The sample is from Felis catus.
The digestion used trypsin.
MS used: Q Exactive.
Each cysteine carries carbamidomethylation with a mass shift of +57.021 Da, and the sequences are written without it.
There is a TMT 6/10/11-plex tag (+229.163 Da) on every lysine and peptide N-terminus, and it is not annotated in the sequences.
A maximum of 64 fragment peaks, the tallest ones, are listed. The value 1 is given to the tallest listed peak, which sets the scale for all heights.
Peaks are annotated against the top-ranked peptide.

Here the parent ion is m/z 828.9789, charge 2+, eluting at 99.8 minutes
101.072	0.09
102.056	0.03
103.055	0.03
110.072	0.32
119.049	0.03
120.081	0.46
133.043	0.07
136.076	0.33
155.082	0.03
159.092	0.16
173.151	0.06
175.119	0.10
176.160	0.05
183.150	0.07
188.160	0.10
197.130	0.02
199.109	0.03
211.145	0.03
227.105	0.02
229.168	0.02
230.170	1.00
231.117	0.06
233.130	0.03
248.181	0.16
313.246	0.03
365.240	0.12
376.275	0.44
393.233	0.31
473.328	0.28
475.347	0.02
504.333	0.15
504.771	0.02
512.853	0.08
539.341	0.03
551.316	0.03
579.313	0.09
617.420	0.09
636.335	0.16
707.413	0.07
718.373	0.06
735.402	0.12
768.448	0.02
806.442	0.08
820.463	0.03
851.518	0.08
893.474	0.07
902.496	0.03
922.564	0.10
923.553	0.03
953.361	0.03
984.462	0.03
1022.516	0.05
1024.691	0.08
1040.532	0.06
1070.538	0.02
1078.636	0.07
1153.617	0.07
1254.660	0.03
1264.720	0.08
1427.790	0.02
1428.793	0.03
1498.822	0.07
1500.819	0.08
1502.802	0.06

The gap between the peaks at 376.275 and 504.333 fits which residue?
Between the peaks lies a gap of 128.058, matching glutamine (Q), for which the residue mass is 128.059.

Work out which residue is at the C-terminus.
Lysine, K.

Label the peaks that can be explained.
* 376.28 = y1 +K
* 504.33 = y2 +Q
* 617.42 = y3 +L
* 851.52 = y5 +SF
* 922.56 = y6 +A
* 1078.64 = y8 +GV
* 1264.72 = y9 +W
* 393.23 = b1 +Y
* 579.31 = b2 +W
* 636.34 = b3 +G
* 735.40 = b4 +V
* 806.44 = b5 +A
* 893.47 = b6 +S
* 1040.53 = b7 +F
* 1153.62 = b8 +L
* 1022.52 = b7-H2O
* 365.24 = a1
* 551.32 = a2
* 820.46 = precursor-NH3²⁺
* 101.07 = imm. Q
* 120.08 = imm. F
* 136.08 = imm. Y
* 159.09 = imm. W
* 230.17 = intact tag

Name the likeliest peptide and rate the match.
* YWGVASFLQK [0.99]

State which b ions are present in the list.
b1, b2, b3, b4, b5, b6, b7 and b8.